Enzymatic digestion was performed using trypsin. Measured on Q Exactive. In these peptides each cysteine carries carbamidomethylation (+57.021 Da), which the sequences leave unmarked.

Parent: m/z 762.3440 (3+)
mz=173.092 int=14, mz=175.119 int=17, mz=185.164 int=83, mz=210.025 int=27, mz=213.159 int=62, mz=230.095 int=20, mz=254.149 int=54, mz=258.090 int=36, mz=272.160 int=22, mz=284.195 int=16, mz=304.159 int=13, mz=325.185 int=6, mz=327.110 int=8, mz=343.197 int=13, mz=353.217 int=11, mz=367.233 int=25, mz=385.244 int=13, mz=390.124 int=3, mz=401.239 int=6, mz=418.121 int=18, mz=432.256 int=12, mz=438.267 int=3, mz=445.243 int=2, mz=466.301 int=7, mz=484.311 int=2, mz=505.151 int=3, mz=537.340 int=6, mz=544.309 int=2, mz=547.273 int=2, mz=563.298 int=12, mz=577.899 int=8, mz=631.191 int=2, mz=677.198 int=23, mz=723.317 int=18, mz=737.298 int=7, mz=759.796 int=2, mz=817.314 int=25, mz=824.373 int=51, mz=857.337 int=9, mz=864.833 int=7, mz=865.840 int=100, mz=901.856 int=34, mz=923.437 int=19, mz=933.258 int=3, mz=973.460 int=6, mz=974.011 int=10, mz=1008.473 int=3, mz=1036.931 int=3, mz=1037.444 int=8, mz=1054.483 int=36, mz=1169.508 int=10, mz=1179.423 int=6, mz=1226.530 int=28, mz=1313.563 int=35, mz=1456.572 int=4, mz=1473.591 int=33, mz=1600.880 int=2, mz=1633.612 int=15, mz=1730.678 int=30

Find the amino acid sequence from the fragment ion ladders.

The neutral mass calculated from the precursor m/z 762.3440 and charge 3+ is 2284.010 Da.

In the y series, reading runs from the C-terminus and begins at water plus a proton (19.018):
y1 175.119: +156.101 = R
y2 304.159: +129.040 = E
y3 432.256: +128.097 = K
y4 563.298: +131.042 = M
y6 824.373: +261.075 = a gap that could be C(+57.02) + T, or M(+15.99) + N
y7 923.437: +99.064 = V
y8 1054.483: +131.046 = M
y9 1169.508: +115.025 = D
y10 1226.530: +57.022 = G
y11 1313.563: +87.033 = S
y12 1473.591: +160.028 = C(+57.02)
y13 1633.612: +160.021 = C(+57.02)
y14 1730.678: +97.066 = P
MH+ exceeds the last y ion by 554.34, corresponding to residues not identified by this step

With a proton (1.007) as the starting point, the b ladder from the N-terminus reads:
b2 213.159: +212.152 = a gap that could be L/I + V
b3 284.195: +71.036 = A
b4 385.244: +101.049 = T
b5 484.311: +99.067 = V

Joining the ladders at b 484.311 and y 1730.678: 71.04 = A

That gives [212.152 Da]ATVAPCCSGDMV[261.075 Da]MKER; these steps do not settle the rest.

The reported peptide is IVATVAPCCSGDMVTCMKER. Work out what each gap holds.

212.152: IV, 212.152 by calculation
261.075: TC[Carbamidomethyl], 261.078 by calculation
Its calculated mass is 2284.014 Da, and the precursor gives 2284.010.

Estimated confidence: near certain, 99%
Assigned peaks: internal AT 173.092, y(1) 175.119, a(2) 185.164, b(2) 213.159, internal PC-CO 230.095, internal VAT-H2O 254.149, internal PC 258.090, internal VAT 272.160, b(3) 284.195, y(2) 304.159, internal ATVA 343.197, b(4)-H2O 367.233, b(4) 385.244, internal PCC 418.121, y(3) 432.256, b(5)-H2O 466.301, b(5) 484.311, internal PCCS 505.151, b(6)-H2O 537.340, y(4) 563.298, internal PCCSGD 677.198, y(12) 2+ 737.298, y(13) 2+ 817.314, y(6) 824.373, y(14)-NH3 2+ 857.337, y(14) 2+ 865.840, y(7) 923.437, y(18) 2+ 1036.931, y(8)-NH3 1037.444, y(8) 1054.483, y(9) 1169.508, y(10) 1226.530, y(11) 1313.563, y(12)-NH3 1456.572, y(12) 1473.591, y(13) 1633.612, y(14) 1730.678